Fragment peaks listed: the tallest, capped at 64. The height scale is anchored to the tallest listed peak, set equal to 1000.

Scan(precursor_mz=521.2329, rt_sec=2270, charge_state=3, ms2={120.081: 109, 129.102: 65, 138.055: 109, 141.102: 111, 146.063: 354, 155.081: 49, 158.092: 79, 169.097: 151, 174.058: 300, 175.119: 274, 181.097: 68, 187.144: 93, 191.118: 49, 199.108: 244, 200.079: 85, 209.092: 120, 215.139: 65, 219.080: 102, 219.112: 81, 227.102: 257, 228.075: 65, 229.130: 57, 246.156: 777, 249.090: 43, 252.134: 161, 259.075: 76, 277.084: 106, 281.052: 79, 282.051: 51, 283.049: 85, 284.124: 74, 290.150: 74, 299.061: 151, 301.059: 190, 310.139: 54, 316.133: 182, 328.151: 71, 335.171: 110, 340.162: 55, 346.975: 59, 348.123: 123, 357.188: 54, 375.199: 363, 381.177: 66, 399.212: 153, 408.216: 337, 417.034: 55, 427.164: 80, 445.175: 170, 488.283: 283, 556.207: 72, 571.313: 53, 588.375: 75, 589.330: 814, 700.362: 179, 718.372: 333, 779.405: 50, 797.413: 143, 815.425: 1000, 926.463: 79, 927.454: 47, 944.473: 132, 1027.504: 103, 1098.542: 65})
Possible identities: {"[Acetyl]-MEPAM[Oxidation]EPETLEAR": "strong, 90%", "[Acetyl]-M[Oxidation]EPAMEPETLEAR": "very weak, 10%"}
Positional isomers that this scan does not fully resolve.
Precursor error: -2.0 ppm | Bond coverage: 9 of 12 | Taxon: Homo sapiens | Stretches of unproven order: E2-M5
Annotated peaks, taking the likeliest candidate:
y1 +R	175.119
y2 +A	246.156
y3 +E	375.199
y4 +L	488.283
y5 +T	589.330
y6 +E	718.372
y7 +P	815.425
y7^2	408.216
y8 +E	944.473
b1 +[Acetyl]-M	174.058
y1-NH3	158.092
y2-NH3	229.130
y3-H2O	357.188
y6-H2O	700.362
y7-H2O	797.413
y7-H2O^2	399.212
y8-H2O	926.463
y9-CH4SO	1027.504
y10-CH4SO	1098.542
a1	146.063
int. PA-CO	141.102
int. PA	169.097
int. TL-CO	187.144
int. EP-CO	199.108
int. EP-H2O	209.092
int. TL	215.139
int. AM[Oxidation]	219.080
int. EP	227.102
int. M[Oxidation]E-CO	249.090
int. M[Oxidation]E-H2O	259.075
int. M[Oxidation]E	277.084
int. PET-H2O	310.139
int. PAM[Oxidation]	316.133
int. PET	328.151
int. AM[Oxidation]E	348.123
int. EPAM[Oxidation]	445.175

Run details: Source species: Homo sapiens. The enzyme used for digestion was trypsin. Fragmentation by HCD.